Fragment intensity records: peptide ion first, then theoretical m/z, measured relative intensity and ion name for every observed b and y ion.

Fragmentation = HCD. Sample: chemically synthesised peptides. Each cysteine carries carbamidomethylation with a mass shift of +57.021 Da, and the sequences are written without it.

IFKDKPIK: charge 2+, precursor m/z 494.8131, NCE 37
357.250 [999] y3
728.466 [889] y6
600.372 [669] y5
875.535 [519] y7
147.113 [480] y1
485.345 [420] y4
438.271 [230] y7^2+
364.737 [180] y6^2+
261.160 [170] b2

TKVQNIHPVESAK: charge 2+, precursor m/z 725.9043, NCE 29
630.346 [999] y6
767.405 [629] y7
821.463 [559] b7
611.333 [539] y11^2+
230.150 [490] b2
1122.590 [460] y10
1221.659 [430] y11
994.532 [350] y9
329.218 [330] b3
305.182 [230] y3
684.404 [220] b6
434.225 [190] y4
147.113 [160] y1
457.277 [80] b4
652.852 [70] b12^2+
880.489 [70] y8
561.799 [60] y10^2+
675.380 [60] y12^2+
218.150 [40] y2

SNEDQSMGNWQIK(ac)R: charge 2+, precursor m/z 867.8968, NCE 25
943.511 [999] y7
1161.583 [679] y9
345.224 [450] y2
1074.551 [430] y8
586.367 [380] y4
458.309 [320] y3
772.446 [290] y5
175.119 [280] y1
1404.669 [200] y11
202.082 [180] b2
886.489 [180] y6
1289.642 [180] y10
446.152 [160] b4
331.125 [150] b3
574.210 [150] b5
661.242 [150] b6
792.283 [100] b7
767.359 [80] y12^2+
1149.427 [80] b10
645.325 [50] y10^2+
1390.569 [50] b12
1560.675 [50] b13
1277.485 [40] b11
702.838 [30] y11^2+
824.381 [30] y13^2+
963.347 [30] b9
1533.711 [30] y12
849.304 [20] b8

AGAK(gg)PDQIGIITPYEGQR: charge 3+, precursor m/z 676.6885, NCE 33
749.358 [999] y6
850.405 [559] y7
963.489 [370] y8
952.485 [300] b9
375.182 [250] y6^2+
1065.569 [180] b10
442.241 [170] b4
1133.595 [170] y10
652.305 [160] y5
782.379 [160] b7
360.199 [130] y3
489.242 [100] y4
425.706 [80] y7^2+
895.463 [80] b8
175.119 [70] y1
1076.573 [60] y9
476.746 [50] b9^2+
200.103 [40] b3
391.693 [30] b7^2+
654.321 [30] b6
129.066 [20] b2
533.288 [20] b10^2+
914.981 [20] y15^2+
1178.653 [20] b11
448.235 [10] b8^2+
1246.679 [10] y11

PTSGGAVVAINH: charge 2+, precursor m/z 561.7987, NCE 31
924.490 [999] y10
270.120 [929] y2
199.108 [889] b2
156.077 [859] y1
553.309 [669] y5
454.241 [619] y4
1025.537 [500] y11
837.458 [340] y9
383.204 [330] y3
570.288 [330] b7
652.378 [270] y6
740.394 [230] b9
471.220 [210] b6
669.357 [200] b8
780.436 [160] y8
286.140 [120] b3
723.415 [120] y7
853.478 [90] b10
343.161 [70] b4
400.183 [50] b5
967.521 [50] b11
513.272 [40] y11^2+
462.749 [10] y10^2+

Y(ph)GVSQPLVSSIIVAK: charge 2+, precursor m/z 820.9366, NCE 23
1026.656 [999] y10
615.217 [260] b5
1241.746 [170] y12
400.127 [160] b3
717.451 [160] y7
487.159 [100] b4
218.150 [70] y2
816.519 [70] y8
1154.714 [70] y11
513.832 [60] y10^2+
317.218 [50] y3
924.423 [50] b8
301.058 [40] b2
430.302 [40] y4
147.113 [30] y1
577.861 [30] y11^2+
630.419 [30] y6
825.354 [30] b7
929.603 [20] y9
1324.655 [20] b12
621.377 [10] y12^2+
670.911 [10] y13^2+
1423.723 [10] b13

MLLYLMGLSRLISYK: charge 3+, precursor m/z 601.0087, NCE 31
778.947 [999] y13^2+
722.405 [689] y12^2+
245.132 [450] b2
640.873 [410] y11^2+
584.331 [260] y10^2+
835.489 [250] y14^2+
358.216 [150] b3
397.208 [140] y3
1036.615 [140] y9
147.113 [130] y1
1167.655 [120] y10
390.242 [100] y6^2+
310.176 [90] y2
518.811 [60] y9^2+
1280.740 [60] y11
866.509 [50] y7
510.292 [30] y4
634.363 [30] b5
979.594 [20] y8
1443.803 [20] y12